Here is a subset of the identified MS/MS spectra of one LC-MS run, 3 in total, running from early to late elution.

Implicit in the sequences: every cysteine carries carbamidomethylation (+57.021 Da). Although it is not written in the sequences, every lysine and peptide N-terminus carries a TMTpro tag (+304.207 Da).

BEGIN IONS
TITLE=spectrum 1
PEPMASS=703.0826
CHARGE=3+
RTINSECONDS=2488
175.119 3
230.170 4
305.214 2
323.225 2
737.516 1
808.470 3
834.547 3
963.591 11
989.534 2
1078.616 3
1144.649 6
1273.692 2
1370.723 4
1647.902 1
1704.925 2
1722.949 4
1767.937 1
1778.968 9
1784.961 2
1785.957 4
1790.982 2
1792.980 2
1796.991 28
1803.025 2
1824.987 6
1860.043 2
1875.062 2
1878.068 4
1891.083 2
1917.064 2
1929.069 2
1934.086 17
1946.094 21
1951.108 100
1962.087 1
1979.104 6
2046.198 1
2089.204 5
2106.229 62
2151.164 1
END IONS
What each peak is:
- y1, 175.119
- y4, 834.547
- y5, 963.591
- y6, 1078.616
- y8, 1370.723
- b1, 737.516
- b4, 1144.649
- b5, 1273.692
- intact tag, 305.214
Putative peptide: KYEDEINKR
Probability correct: 90%
Molecular formula: C75[13C]21H158N18[15N]6O27
Precursor error: +0.2 ppm
Matched intensity: 10%
Bond coverage: 5 of 8

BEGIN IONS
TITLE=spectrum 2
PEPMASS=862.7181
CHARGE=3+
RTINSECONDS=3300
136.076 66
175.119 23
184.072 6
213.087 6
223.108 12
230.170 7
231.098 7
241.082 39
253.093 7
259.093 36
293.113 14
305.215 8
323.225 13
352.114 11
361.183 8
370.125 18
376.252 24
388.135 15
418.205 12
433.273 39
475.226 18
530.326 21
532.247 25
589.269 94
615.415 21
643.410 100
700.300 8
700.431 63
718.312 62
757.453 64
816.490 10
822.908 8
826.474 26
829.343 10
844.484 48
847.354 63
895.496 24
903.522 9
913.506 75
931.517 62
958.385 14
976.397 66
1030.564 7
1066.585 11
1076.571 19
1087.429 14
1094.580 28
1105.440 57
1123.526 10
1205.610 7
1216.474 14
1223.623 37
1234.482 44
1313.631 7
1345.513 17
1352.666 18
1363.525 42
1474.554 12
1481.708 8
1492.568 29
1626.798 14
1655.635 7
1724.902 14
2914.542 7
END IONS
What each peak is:
- y1, 175.119
- y3, 361.183
- y4, 418.205
- y5, 475.226
- y6, 532.247
- y7, 589.269
- y8, 718.312
- y9, 847.354
- y10, 976.397
- y11, 1105.440
- y12, 1234.482
- y13, 1363.525
- y14, 1492.568
- y15, 1655.635
- b1, 376.252
- b2, 433.273
- b3, 530.326
- b4, 643.410
- b5, 700.431
- b6, 757.453
- b7, 844.484
- b8, 931.517
- b9, 1094.580
- b10, 1223.623
- b11, 1352.666
- b12, 1481.708
- y8-H2O, 700.300
- y9-H2O, 829.343
- y10-H2O, 958.385
- y11-H2O, 1087.429
- y12-H2O, 1216.474
- y13-H2O, 1345.513
- y14-H2O, 1474.554
- b7-H2O, 826.474
- b8-H2O, 913.506
- b9-H2O, 1076.571
- b10-H2O, 1205.610
- a4, 615.415
- a7, 816.490
- a8, 903.522
- a9, 1066.585
- EE-CO internal, 231.098
- EE-H2O internal, 241.082
- EE internal, 259.093
- YE internal, 293.113
- EEE-H2O internal, 370.125
- EEE internal, 388.135
- Imm-Y, 136.076
- intact tag, 305.215
Putative peptide: AGPLGGSSYEEEEEEEGGGGGER
Probability correct: 99%
Molecular formula: C99[13C]7H161N27[15N]2O46
Precursor error: -0.1 ppm
Matched intensity: 91%
Bond coverage: 21 of 22

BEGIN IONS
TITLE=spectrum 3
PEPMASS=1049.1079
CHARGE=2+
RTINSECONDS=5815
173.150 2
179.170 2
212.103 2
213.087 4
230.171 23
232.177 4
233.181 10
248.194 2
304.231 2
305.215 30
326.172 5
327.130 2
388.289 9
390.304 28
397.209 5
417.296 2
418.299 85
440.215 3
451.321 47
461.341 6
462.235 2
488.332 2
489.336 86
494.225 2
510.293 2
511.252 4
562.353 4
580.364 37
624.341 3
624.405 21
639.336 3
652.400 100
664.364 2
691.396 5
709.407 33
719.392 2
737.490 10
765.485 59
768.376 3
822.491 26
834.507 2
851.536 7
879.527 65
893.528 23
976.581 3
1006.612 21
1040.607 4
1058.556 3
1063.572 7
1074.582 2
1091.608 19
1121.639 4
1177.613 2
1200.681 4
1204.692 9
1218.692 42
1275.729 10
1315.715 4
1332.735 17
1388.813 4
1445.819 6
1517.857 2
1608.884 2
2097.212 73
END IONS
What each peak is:
- y1, 451.321
- y2, 580.364
- y3, 709.407
- y4, 822.491
- y5, 893.528
- y6, 1006.612
- y7, 1121.639
- y8, 1218.692
- y9, 1332.735
- y10, 1445.819
- y11, 1608.884
- b1, 418.299
- b2, 489.336
- b3, 652.400
- b4, 765.485
- b5, 879.527
- b6, 976.581
- b7, 1091.608
- b8, 1204.692
- b9, 1275.729
- b10, 1388.813
- b11, 1517.857
- y2-H2O, 562.353
- y3-H2O, 691.396
- y8-H2O, 1200.681
- y9-NH3, 1315.715
- b7-NH3, 1074.582
- a1, 390.304
- a2, 461.341
- a3, 624.405
- a4, 737.490
- a5, 851.536
- p, 2097.212
- NP internal, 212.103
- PD internal, 213.087
- PDL internal, 326.172
- NPD internal, 327.130
- PDLA internal, 397.209
- INPD internal, 440.215
- AYIN internal, 462.235
- PDLAL internal, 510.293
- PDLALE internal, 639.336
- intact tag, 305.215
Putative peptide: LAYINPDLALEEK
Probability correct: 99%
Molecular formula: C84[13C]14H159N17[15N]4O28
Precursor error: -0.1 ppm
Matched intensity: 91%
Bond coverage: 12 of 12

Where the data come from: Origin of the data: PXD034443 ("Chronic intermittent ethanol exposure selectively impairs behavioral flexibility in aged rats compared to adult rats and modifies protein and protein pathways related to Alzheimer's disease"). This sample is of Rattus norvegicus origin. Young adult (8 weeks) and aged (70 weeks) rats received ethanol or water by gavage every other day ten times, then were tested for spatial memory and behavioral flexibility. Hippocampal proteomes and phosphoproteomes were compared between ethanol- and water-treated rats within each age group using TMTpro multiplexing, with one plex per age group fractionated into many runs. Sample conditions: material: hippocampus; time: young adult (8 weeks old at start); tmt mix: ethanol gavage and water gavage rats; fraction: 5. Digestion of the proteins employed trypsin. The measurements were made on Q Exactive HF.